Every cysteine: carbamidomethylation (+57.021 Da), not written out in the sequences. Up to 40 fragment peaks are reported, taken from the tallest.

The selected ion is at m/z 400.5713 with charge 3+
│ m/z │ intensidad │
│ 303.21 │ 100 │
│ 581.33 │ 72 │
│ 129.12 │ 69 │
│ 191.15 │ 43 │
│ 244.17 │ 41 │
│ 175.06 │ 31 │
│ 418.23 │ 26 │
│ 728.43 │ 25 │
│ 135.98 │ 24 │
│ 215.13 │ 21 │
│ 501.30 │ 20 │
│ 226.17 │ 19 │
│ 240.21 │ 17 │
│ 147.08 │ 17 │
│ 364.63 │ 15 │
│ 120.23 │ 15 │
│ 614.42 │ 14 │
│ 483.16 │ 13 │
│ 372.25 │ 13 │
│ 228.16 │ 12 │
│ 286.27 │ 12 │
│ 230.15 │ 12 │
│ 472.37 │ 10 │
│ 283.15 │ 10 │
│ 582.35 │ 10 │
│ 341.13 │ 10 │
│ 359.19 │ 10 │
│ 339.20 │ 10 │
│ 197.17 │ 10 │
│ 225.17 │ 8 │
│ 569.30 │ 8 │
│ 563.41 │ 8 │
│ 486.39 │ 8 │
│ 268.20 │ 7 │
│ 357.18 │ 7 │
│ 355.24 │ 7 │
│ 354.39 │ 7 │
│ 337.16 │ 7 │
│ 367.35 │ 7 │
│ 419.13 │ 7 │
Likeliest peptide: TKEINLEKPK
Assignment confidence: 0.99
Mods: none; Formula: C53H94N14O17; Calculated monoisotopic mass: 1198.6921 Da; Mass error: -0.1 ppm; Explained intensity: 38%; Cleavages seen: 8 of 9; Protein: Protein CHLORORESPIRATORY REDUCTION 41, chloroplastic (CRR41, Q9C685); Position in protein: 101-110; Neutral mass: 1198.692 Da; Order not shown by the fragments: T1-K2
Identified fragments: 147.08: y1 | 244.17: y2 | 372.25: y3 | 501.30: y4 | 614.42: y5 | 728.43: y6 | 364.63: y6^2+ | 230.15: b2 | 359.19: b3 | 472.37: b4 | 129.12: y1-18 | 226.17: y2-18 | 354.39: y3-18 | 355.24: y3-17 | 569.30: b5-17 | 341.13: b3-18 or b6-18^2+

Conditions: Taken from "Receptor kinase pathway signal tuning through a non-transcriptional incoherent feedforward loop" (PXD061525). Taxonomy: Arabidopsis thaliana. Recorded for this sample: treatment: CLE45 peptide; material: roots; dose: 20 nM; time: 3 h treatment; extract: anti-GFP immunoprecipitate, gel lane 15-250 kDa. The proteins were cleaved with trypsin. The experiment used Orbitrap Fusion as its mass spectrometer. Fragment masses are of low resolution, good to about 0.5 m/z.